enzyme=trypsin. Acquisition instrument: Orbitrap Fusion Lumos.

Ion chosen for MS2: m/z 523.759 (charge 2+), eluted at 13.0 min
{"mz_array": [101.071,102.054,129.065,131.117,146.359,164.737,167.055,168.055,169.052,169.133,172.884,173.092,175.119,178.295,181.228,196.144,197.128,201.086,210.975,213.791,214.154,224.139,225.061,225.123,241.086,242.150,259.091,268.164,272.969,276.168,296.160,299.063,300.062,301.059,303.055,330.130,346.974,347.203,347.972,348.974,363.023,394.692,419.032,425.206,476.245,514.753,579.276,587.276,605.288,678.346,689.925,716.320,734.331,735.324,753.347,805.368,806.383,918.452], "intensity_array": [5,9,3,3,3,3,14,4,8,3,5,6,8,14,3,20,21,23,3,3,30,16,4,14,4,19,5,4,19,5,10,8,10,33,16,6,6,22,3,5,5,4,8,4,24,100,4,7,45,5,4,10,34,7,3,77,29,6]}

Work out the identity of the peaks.
y1 +R	175.119
y2 +T	276.168
y3 +A	347.203
y4 +E	476.245
y5 +E	605.288
y6 +E	734.331
y7 +A	805.368
y8 +L	918.452
b2 +QL	242.150
y5-H2O	587.276
y6-H2O	716.320
b2-H2O	224.139
b2-NH3	225.123
b3-NH3	296.160
b4-NH3	425.206
b7-H2O	753.347
a1	101.071
a2	214.154
precursor-H2O²⁺	514.753
int(AT)	173.092
int(AE)	201.086
int(EE)	259.091
int(AEE)	330.130
imm(E)	102.054

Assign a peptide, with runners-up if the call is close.
QLAEEEATR (confidence 0.99)